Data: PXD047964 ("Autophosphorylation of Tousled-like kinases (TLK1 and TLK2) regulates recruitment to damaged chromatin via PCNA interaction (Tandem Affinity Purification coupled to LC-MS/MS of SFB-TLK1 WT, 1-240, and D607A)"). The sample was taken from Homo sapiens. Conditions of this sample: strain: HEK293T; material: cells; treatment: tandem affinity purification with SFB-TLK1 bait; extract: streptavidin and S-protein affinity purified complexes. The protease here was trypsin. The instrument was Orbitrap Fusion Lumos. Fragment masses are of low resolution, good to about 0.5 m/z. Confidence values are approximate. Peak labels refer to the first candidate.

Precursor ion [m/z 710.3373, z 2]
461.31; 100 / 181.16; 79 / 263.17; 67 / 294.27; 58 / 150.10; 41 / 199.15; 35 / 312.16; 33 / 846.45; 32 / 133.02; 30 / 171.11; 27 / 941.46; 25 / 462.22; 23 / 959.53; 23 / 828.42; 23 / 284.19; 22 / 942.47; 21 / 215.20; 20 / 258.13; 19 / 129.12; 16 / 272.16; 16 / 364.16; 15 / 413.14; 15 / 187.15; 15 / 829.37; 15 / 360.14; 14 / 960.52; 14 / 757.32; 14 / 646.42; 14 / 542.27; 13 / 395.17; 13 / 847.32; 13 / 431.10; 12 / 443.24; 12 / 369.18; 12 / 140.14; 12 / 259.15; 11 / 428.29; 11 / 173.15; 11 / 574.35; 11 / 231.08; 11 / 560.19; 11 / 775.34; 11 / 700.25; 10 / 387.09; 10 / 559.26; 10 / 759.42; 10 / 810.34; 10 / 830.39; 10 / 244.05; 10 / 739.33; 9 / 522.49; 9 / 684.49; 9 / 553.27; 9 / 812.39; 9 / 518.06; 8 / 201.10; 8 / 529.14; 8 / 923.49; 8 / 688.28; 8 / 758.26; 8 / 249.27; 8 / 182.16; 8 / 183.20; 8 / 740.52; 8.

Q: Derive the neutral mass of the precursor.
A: The value is 1418.660 Da, the product of (m/z − 1.00728) and 2.

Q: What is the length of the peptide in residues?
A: Its length is 13 residues.

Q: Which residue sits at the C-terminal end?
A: That is methionine (M).

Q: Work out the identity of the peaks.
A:
- 150.10: y1
- 173.15: a2
- 201.10: b2
- 263.17: y2
- 284.19: b3-H2O
- 364.16: y3
- 413.14: b4-H2O
- 431.10: b4
- 443.24: y4-H2O
- 461.31: y4
- 462.22: y4 13C
- 542.27: b5-H2O
- 560.19: b5
- 574.35: y5
- 688.28: b6
- 757.32: b7-H2O
- 758.26: b7-H2O 13C
- 775.34: b7
- 828.42: b8-H2O
- 846.45: b8
- 847.32: b8 13C
- 941.46: b9-H2O
- 959.53: b9
- 960.52: b9 13C

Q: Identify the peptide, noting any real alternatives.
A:
1. EATEEQSALPTLM (prob. 99%)

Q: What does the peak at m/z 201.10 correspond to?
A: m/z 201.10 is labelled b2, which refers to the first 2 residues (EA), charge 1+.